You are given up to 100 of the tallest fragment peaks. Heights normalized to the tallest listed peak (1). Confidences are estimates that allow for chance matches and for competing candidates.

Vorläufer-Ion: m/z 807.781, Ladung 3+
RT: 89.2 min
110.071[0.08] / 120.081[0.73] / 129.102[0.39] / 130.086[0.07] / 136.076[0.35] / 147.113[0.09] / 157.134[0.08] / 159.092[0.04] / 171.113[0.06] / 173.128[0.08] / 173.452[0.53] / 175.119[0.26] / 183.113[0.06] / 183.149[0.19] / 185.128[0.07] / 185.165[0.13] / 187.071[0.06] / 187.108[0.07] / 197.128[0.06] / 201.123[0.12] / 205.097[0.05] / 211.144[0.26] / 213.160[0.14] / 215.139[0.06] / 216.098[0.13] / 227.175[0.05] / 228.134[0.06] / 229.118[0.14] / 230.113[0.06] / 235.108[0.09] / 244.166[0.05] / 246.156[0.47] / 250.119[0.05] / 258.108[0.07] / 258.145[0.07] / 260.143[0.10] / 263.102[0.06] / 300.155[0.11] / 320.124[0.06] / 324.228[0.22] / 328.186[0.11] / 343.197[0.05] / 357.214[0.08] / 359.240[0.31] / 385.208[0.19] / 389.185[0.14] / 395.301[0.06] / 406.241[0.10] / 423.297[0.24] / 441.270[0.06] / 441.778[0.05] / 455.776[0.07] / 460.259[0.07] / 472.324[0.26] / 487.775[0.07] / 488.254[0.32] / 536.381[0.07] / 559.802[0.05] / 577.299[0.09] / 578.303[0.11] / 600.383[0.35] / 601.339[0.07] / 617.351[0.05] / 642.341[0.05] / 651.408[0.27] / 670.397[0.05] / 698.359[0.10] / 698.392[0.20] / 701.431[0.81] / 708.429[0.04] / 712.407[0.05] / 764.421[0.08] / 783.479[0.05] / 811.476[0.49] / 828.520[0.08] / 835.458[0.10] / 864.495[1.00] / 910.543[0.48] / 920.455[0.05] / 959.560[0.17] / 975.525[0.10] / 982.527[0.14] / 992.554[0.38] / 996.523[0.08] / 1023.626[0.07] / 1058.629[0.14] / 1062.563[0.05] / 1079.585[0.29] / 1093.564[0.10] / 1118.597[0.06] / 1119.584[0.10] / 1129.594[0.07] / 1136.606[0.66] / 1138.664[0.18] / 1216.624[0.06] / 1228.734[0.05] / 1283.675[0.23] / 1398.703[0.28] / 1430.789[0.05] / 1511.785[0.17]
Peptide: MKEVPILVLDFGSQYTQLIAR
Estimated confidence: 70%
Also possible: MKEVPLLVLDFGSQYTQLIAR, 30%
These differ only by I and L, which have the same mass.
Observed mass: 2420.321 Da
Peak annotations (first sequence):
175.119 → y1
246.156 → y2
359.240 → y3
472.324 → y4
600.383 → y5
701.431 → y6
864.495 → y7
992.554 → y8
1079.585 → y9
1136.606 → y10
1283.675 → y11
642.341 → y11(2+)
1398.703 → y12
1511.785 → y13
260.143 → b2
389.185 → b3
488.254 → b4
698.392 → b6
811.476 → b7
406.241 → b7(2+)
910.543 → b8
455.776 → b8(2+)
1023.626 → b9
1138.664 → b10
975.525 → y8-NH3
487.775 → y8-H2O(2+)
1062.563 → y9-NH3
1118.597 → y10-H2O
1119.584 → y10-NH3
559.802 → y10-H2O(2+)
460.259 → a4
670.397 → a6
783.479 → a7
157.134 → internal IA-CO
183.149 → internal PI-CO
185.128 → internal IA
185.165 → internal LV-CO
197.128 → internal VP
201.123 → internal EV-CO
205.097 → internal FG
211.144 → internal PI
213.160 → internal LV
216.098 → internal SQ
227.175 → internal IL
229.118 → internal EV
230.113 → internal TQ
235.108 → internal DF-CO
258.145 → internal KE
263.102 → internal DF
320.124 → internal DFG
324.228 → internal PIL
328.186 → internal VLD
343.197 → internal TQL
357.214 → internal KEV
423.297 → internal VPIL
441.270 → internal LVLD
536.381 → internal PILVL
651.408 → internal PILVLD
120.081 → imm F
136.076 → imm Y

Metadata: The study covers Sulfurospirillum multivorans and Sulfurospirillum cavolei NBRC 109482. Digested with trypsin. The fragmentation method was HCD, and the measurements were made on Orbitrap Fusion.